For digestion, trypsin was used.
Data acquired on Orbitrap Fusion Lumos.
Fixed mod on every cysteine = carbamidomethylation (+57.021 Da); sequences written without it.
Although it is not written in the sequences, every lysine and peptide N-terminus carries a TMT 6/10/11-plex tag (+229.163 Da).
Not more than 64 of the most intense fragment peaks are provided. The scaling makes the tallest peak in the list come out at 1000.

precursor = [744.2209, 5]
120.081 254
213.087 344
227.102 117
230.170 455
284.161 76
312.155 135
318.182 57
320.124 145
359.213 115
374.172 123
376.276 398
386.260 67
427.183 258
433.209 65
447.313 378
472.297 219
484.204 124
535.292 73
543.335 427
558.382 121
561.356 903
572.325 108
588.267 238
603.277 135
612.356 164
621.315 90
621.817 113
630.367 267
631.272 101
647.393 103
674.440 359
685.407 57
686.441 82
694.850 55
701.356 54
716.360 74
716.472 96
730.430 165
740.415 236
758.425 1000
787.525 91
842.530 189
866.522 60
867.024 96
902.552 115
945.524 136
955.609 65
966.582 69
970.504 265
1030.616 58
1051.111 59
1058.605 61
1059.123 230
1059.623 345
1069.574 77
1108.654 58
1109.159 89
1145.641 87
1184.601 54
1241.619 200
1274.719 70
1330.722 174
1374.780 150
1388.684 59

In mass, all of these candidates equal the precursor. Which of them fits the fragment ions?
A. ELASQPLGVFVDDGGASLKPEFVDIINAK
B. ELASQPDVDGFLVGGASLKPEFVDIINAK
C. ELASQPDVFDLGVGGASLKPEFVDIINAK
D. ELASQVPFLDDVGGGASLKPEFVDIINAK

B. Matched b and y ions stand at 16 for A, 22 for B, 19 for C and 16 for D.

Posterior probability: 99%
Ions assigned: immonium F 120.081 | int(PD) 213.087 | int(PE) 227.102 | intact tag 230.170 | int(PDV) 312.155 | int(GFL) 318.182 | int(DGF) 320.124 | b1 359.213 | int(PEF) 374.172 | y1 376.276 | int(PDVD) 427.183 | int(DGFL) 433.209 | y2 447.313 | b2 472.297 | int(PDVDG) 484.204 | b3 543.335 | int(SLK) 558.382 | y3 561.356 | int(PEFVD) 588.267 | b4-H2O 612.356 | b4 630.367 | int(PDVDGF) 631.272 | y4 674.440 | int(PEFVDI) 701.356 | a5 730.430 | b5-H2O 740.415 | b5 758.425 | y5 787.525 | y11^2 866.522 | y11^2 M+1 867.024 | y6 902.552 | y13^2 966.582 | b7 970.504 | y15^2 1030.616 | y16^2 1059.123 | y16^2 M+1 1059.623 | b8 1069.574 | y17^2 1108.654 | y17^2 M+1 1109.159 | b9 1184.601 | b10 1241.619 | y10 1374.780 | b11 1388.684